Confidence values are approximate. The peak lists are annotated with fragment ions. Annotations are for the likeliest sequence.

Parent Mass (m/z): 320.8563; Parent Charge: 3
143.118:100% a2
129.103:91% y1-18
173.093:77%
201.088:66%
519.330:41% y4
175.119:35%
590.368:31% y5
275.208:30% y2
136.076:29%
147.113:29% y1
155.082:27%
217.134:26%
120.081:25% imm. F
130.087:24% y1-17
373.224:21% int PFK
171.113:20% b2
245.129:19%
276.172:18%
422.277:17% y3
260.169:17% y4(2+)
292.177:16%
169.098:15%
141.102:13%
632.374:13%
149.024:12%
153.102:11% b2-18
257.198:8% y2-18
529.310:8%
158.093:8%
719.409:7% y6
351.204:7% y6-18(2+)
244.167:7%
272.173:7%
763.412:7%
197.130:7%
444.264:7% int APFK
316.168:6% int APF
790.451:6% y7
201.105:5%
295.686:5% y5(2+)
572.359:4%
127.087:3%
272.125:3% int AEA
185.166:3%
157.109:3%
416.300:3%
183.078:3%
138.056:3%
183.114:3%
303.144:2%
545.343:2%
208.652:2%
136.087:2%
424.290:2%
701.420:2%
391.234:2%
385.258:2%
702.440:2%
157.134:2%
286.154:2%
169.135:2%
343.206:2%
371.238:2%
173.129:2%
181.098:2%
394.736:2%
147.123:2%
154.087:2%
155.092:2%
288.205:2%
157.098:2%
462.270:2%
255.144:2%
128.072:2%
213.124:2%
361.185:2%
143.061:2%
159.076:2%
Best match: AVAEAPFKK
Estimated confidence: 0.99
PTMs: none; Theoretical neutral mass: 959.5440 Da; Source protein: Structure-specific endonuclease subunit EME1 (EME1, Q96AY2); Protein positions: 442-450; Neutral mass: 959.547 Da

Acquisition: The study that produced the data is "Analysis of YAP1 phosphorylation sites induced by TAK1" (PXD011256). Species sampled: Homo sapiens. Sample details: strain: HEK293T; material: cells; genotype: Flag-YAP with HA-TAK1 overexpression; extract: anti-Flag immunoprecipitate (YAP). The digest was prepared with trypsin. MS instrument: LTQ Orbitrap Elite | fragmentation: HCD.